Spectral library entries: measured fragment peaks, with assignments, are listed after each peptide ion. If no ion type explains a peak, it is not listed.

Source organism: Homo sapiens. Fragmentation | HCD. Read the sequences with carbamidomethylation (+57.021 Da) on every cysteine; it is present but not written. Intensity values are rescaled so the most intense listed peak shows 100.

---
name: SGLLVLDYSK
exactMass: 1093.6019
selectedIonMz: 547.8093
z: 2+
mzs: [84.08, 86.10, 117.07, 129.10, 130.09, 136.08, 145.06, 147.11, 185.17, 199.18, 213.16, 216.13, 227.17, 229.12, 230.15, 234.14, 258.14, 328.19, 343.24, 371.23, 392.18, 397.21, 441.27, 470.30, 512.24, 539.30, 625.32, 724.39, 837.47]
intensities: [3, 100, 4, 5, 2, 7, 6, 5, 5, 7, 5, 3, 4, 3, 4, 12, 39, 5, 3, 8, 3, 14, 2, 2, 12, 2, 26, 33, 23]
ann: ["Imm-K-NH3", "Imm-L/I", "a2", "y1-H2O", "y1-NH3", "Imm-Y", "b2", "y1", "internal LV-CO", "internal LL-CO", "internal LV", "y2-H2O", "internal LL", "internal LD", "a3", "y2", "b3", "internal VLD", "a4", "b4", "internal LDY", "y3", "internal LVLD", "b5", "y4", "p-NH3++", "y5", "y6", "y7"]
Reliability: 99%

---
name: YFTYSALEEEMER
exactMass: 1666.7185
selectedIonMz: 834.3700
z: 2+
mzs: [120.08, 136.08, 157.13, 175.12, 185.13, 243.13, 249.12, 283.14, 304.16, 311.14, 394.18, 412.18, 435.20, 547.22, 564.24, 693.28, 822.33, 935.42, 1006.45, 1093.48, 1256.56, 1357.60]
intensities: [56, 100, 27, 42, 33, 6, 9, 78, 8, 29, 36, 9, 11, 6, 34, 45, 74, 66, 39, 75, 47, 45]
ann: ["Imm-F", "Imm-Y", "internal AL-CO", "y1", "internal AL", "internal LE", "internal FT", "a2", "y2", "b2", "b3-H2O", "b3", "y3", "y4-NH3", "y4", "y5", "y6", "y7", "y8", "y9", "y10", "y11"]
Reliability: 99%

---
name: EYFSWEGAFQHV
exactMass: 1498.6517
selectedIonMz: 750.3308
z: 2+
mzs: [110.07, 120.08, 136.08, 159.09, 207.11, 217.10, 235.11, 246.13, 255.15, 265.12, 274.12, 275.10, 276.13, 293.11, 316.13, 366.18, 383.21, 509.20, 527.22, 530.27, 601.31, 658.33, 769.36, 787.37, 973.45, 1060.49, 1207.58]
intensities: [14, 100, 21, 61, 6, 8, 8, 16, 51, 93, 8, 16, 4, 44, 4, 17, 5, 5, 4, 13, 6, 42, 14, 27, 27, 33, 10]
ann: ["Imm-H", "Imm-F", "Imm-Y", "Imm-W", "internal FS-CO", "internal FS-H2O", "internal FS", "internal SW-CO", "y2", "a2", "internal SW", "b2-H2O", "internal FQ", "b2", "internal WE", "y3-NH3", "y3", "b4-H2O", "b4", "y4", "y5", "y6", "y7-H2O", "y7", "y8", "y9", "y10"]
Reliability: 99%